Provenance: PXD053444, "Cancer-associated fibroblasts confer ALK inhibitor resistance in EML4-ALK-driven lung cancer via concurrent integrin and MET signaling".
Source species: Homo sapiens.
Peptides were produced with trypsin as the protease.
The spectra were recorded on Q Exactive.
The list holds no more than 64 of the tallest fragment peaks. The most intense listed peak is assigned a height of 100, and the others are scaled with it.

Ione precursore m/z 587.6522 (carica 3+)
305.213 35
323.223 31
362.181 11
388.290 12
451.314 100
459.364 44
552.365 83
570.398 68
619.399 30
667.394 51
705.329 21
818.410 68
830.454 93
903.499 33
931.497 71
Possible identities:
1. TGENFRLIYDTK(+304.21) (confidence 99%)
Chemical formula: C73[13C]7H126N18[15N]2O24 | Share of listed intensity explained: 74% | Backbone bonds with an ion: 6 of 11 | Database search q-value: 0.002 | Protein: Small ribosomal subunit protein eS4, X isoform (RPS4X, P62701) | Position in protein: 95-106 | Protein's organism: Homo sapiens | Order not shown by the fragments: T1-R6
Fragment annotation: 305.213 whole tag, 451.314 y1, 552.365 y2, 667.394 y3, 705.329 b6, 818.410 b7, 830.454 y4, 903.499 a8, 931.497 b8